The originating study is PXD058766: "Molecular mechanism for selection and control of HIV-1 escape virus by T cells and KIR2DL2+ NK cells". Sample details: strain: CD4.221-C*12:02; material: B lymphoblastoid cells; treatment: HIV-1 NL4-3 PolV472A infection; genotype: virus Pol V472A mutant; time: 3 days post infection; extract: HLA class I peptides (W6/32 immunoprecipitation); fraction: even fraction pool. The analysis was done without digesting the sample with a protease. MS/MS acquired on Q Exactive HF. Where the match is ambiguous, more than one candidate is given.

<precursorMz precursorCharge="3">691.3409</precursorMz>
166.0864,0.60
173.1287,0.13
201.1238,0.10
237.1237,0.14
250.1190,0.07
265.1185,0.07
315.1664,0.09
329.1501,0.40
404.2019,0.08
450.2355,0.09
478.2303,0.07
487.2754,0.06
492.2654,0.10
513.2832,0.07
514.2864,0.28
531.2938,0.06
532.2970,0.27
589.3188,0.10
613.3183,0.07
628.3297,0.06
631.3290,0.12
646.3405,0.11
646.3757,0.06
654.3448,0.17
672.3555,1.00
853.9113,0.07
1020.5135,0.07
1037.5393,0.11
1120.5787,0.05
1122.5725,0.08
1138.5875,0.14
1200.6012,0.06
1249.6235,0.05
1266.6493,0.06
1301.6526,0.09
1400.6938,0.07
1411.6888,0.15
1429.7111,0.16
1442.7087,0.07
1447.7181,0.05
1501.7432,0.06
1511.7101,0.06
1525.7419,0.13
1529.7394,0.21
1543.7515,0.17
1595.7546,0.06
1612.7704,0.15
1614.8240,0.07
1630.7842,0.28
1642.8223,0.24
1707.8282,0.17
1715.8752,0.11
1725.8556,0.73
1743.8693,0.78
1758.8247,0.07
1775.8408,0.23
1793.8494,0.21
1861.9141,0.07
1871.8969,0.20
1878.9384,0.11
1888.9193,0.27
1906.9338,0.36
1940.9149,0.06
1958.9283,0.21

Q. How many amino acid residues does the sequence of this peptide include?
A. Residues: 17.

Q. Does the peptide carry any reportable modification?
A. No reportable modification.

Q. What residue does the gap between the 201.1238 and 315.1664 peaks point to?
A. The interval measures 114.0426 and matches asparagine (N), residue mass 114.0429.

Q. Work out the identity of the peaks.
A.
- 166.0864: y_1
- 329.1501: y_2
- 1871.8969: y_15
- 1958.9283: y_16
- 201.1238: b_2
- 315.1664: b_3
- 478.2303: b_4
- 1020.5135: b_9
- 1400.6938: b_12
- 1529.7394: b_13
- 1642.8223: b_14
- 1743.8693: b_15
- 1906.9338: b_16
- 1940.9149: y_16-H2O
- 1725.8556: b_15-H2O
- 1888.9193: b_16-H2O
- 173.1287: a_2
- 450.2355: a_4
- 1501.7432: a_13
- 1614.8240: a_14
- 1715.8752: a_15
- 1878.9384: a_16
- 237.1237: internal-TY-CO
- 265.1185: internal-TY

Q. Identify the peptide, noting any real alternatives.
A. LSNYQTNKAKHDELTYF 0.99

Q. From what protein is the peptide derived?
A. Cystatin-B (CSTB, P04080, Homo sapiens), residues 82 to 98.